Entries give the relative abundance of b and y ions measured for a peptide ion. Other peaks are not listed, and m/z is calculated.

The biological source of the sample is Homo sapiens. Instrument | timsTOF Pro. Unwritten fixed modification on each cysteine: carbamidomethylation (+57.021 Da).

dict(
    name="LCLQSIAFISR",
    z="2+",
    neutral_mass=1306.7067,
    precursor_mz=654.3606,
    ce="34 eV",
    msms={262.151: (0.39, "y2"), 274.122: (0.33, "b2"), 375.235: (0.43, "y3"), 387.206: (1.00, "b3"), 515.265: (0.25, "b4"), 522.303: (0.45, "y4"), 593.341: (0.68, "y5"), 602.297: (0.21, "b5"), 706.425: (0.40, "y6"), 715.381: (0.14, "b6"), 786.418: (0.08, "b7"), 793.457: (0.89, "y7"), 921.515: (0.80, "y8"), 933.486: (0.08, "b8"), 1034.599: (0.38, "y9"), 1194.630: (0.04, "y10")}
)

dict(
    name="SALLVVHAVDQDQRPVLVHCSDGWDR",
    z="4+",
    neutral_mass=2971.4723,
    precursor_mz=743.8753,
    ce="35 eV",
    msms={272.160: (0.91, "b3"), 385.245: (0.69, "b4"), 448.172: (0.46, "y7(2+)"), 476.225: (0.46, "y3"), 484.313: (0.64, "b5"), 516.701: (0.59, "y8(2+)"), 533.247: (0.38, "y4"), 566.235: (0.76, "y9(2+)"), 567.319: (0.30, "b11(2+)"), 583.381: (1.00, "b6"), 622.777: (0.43, "y10(2+)"), 648.274: (0.28, "y5"), 720.440: (0.22, "b7"), 720.838: (0.72, "y12(2+)"), 735.306: (0.32, "y6"), 791.477: (0.40, "b8"), 862.918: (0.35, "y14(2+)"), 890.546: (0.10, "b9"), 895.336: (0.43, "y7"), 920.431: (0.84, "y15(2+)"), 921.515: (0.09, "b17(2+)"), 971.049: (0.55, "b18(2+)"), 1005.573: (0.50, "b10"), 1032.395: (0.39, "y8"), 1041.974: (0.51, "y17(2+)"), 1091.508: (0.33, "y18(2+)"), 1127.027: (0.90, "y19(2+)"), 1195.556: (0.31, "y20(2+)"), 1245.091: (0.50, "y21(2+)"), 1248.658: (0.10, "b12"), 1294.625: (0.38, "y22(2+)")}
)

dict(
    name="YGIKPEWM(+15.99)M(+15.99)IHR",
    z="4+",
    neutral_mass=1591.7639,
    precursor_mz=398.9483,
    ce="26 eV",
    msms={312.178: (0.60, "y2"), 425.262: (1.00, "y3"), 566.257: (0.19, "y8(2+)"), 572.297: (0.22, "y4"), 630.305: (0.17, "y9(2+)"), 688.366: (0.28, "b6"), 719.333: (0.19, "y5"), 905.412: (0.12, "y6"), 1034.455: (0.19, "y7"), 1131.507: (0.18, "y8")}
)

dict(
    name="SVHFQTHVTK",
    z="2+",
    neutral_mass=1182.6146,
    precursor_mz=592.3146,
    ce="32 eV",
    msms={248.160: (0.48, "y2"), 324.167: (0.42, "b3"), 347.229: (0.35, "y3"), 484.288: (1.00, "y4"), 585.336: (0.47, "y5"), 700.341: (0.54, "b6"), 713.394: (0.42, "y6"), 837.400: (0.35, "b7"), 860.462: (0.73, "y7")}
)

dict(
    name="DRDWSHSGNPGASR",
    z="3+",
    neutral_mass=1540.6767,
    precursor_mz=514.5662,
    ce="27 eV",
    msms={244.135: (0.91, "y5(2+)"), 301.156: (0.85, "y6(2+)"), 333.188: (0.55, "y3"), 390.210: (0.76, "y4"), 399.170: (1.00, "b6(2+)"), 441.712: (0.11, "y9(2+)"), 442.686: (0.96, "b7(2+)"), 471.197: (0.65, "b8(2+)"), 487.262: (0.46, "y5"), 528.218: (0.12, "b9(2+)"), 573.242: (0.73, "b4"), 601.305: (0.48, "y6"), 658.327: (0.24, "y7"), 660.274: (0.94, "b5"), 745.359: (0.66, "y8"), 797.333: (0.57, "b6"), 884.365: (0.59, "b7")}
)

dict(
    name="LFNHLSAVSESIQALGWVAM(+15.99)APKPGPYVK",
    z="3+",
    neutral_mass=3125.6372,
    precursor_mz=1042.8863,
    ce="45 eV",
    msms={246.181: (1.00, "y2"), 261.160: (0.43, "b2"), 409.245: (0.49, "y3"), 478.782: (0.52, "y9(2+)"), 485.261: (0.51, "b9(2+)"), 506.297: (0.66, "y4"), 512.262: (0.28, "b4"), 552.299: (0.80, "y10(2+)"), 587.818: (0.71, "y11(2+)"), 593.299: (0.79, "b11(2+)"), 625.346: (0.69, "b5"), 637.352: (0.65, "y12(2+)"), 649.841: (0.84, "b12(2+)"), 660.372: (0.71, "y6"), 712.378: (0.89, "b6"), 713.870: (0.67, "b13(2+)"), 730.392: (0.78, "y13(2+)"), 749.388: (0.60, "b14(2+)"), 758.903: (0.51, "y14(2+)"), 783.415: (0.65, "b7"), 788.466: (0.31, "y7"), 815.445: (0.76, "y15(2+)"), 882.483: (0.82, "b8"), 885.519: (0.47, "y8"), 914.993: (0.59, "y17(2+)"), 927.481: (0.41, "b17(2+)"), 956.556: (0.49, "y9"), 969.515: (0.45, "b9"), 971.535: (0.58, "y18(2+)"), 1012.534: (0.22, "b19(2+)"), 1015.051: (0.42, "y19(2+)"), 1086.051: (0.22, "b20(2+)"), 1098.558: (0.48, "b10"), 1103.592: (0.33, "y10"), 1121.570: (0.09, "b21(2+)"), 1172.622: (0.54, "y22(2+)"), 1174.629: (0.35, "y11"), 1185.590: (0.31, "b11"), 1234.144: (0.53, "b23(2+)"), 1251.657: (0.74, "y24(2+)"), 1273.697: (0.36, "y12"), 1298.674: (0.57, "b12"), 1308.199: (0.36, "y25(2+)"), 1426.733: (0.44, "b13"), 1667.875: (0.09, "b16")}
)